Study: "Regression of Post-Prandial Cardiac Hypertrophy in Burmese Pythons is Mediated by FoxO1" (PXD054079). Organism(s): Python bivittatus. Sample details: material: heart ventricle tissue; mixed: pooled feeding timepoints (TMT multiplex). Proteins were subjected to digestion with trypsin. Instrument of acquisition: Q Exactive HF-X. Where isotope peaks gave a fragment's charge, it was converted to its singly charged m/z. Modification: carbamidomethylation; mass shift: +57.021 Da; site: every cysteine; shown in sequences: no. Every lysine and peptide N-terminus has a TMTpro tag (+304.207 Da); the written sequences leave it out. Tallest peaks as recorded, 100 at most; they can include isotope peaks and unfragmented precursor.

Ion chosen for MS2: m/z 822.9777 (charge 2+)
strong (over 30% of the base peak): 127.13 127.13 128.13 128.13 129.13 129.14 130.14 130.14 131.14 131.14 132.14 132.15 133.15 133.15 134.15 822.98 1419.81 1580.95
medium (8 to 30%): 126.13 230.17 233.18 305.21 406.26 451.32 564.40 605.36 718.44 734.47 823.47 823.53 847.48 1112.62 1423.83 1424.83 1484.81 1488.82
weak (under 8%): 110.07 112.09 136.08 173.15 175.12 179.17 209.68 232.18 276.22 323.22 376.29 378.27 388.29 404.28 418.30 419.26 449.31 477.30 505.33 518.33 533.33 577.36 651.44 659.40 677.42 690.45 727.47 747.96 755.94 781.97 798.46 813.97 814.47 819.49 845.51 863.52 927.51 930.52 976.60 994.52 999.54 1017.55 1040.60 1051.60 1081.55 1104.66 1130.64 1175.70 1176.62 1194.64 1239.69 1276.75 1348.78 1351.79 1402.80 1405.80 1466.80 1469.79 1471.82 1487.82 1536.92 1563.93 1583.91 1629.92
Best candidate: TAQLEM(+15.99)SLK
Estimated confidence: 99%
Formula: C59[13C]14H127N13[15N]4O22S; Explained intensity: 72%; Cleavages seen: 8 of 8; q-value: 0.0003; Protein match: Plectin isoform X1 (LOC103048428, A0A9F3QTW4); Protein's organism: Python bivittatus; Precursor neutral mass: 1643.941 Da; Stretches of unproven order: none
Fragment matches: 451.32 [y1]; 564.40 [y2]; 651.44 [y3]; 927.51 [y5]; 1040.60 [y6]; 1239.69 [y8]; 406.26 [b1]; 477.30 [b2]; 605.36 [b3]; 718.44 [b4]; 847.48 [b5]; 994.52 [b6]; 1081.55 [b7]; 1194.64 [b8]; 734.47 [y4-CH4SO]; 863.52 [y5-CH4SO]; 976.60 [y6-CH4SO]; 1104.66 [y7-CH4SO]; 1175.70 [y8-CH4SO]; 930.52 [b6-CH4SO]; 1017.55 [b7-CH4SO]; 1130.64 [b8-CH4SO]; 1176.62 [b8-H2O]; 378.27 [a1]; 449.31 [a2]; 577.36 [a3]; 690.45 [a4]; 819.49 [a5]; 813.97 [prec-H2O^2]; 822.98 [prec^2]; 305.21 [intact tag]; 126.13 [reporter]; 127.13 [reporter]; 127.13 [reporter]; 128.13 [reporter]; 128.13 [reporter]; 129.13 [reporter]; 129.14 [reporter]; 130.14 [reporter]; 130.14 [reporter]; 131.14 [reporter]; 131.14 [reporter]; 132.14 [reporter]; 132.15 [reporter]; 133.15 [reporter]; 133.15 [reporter]; 134.15 [reporter]; 814.47 [prec-H2O^2 13C]; 823.47 [prec^2 13C]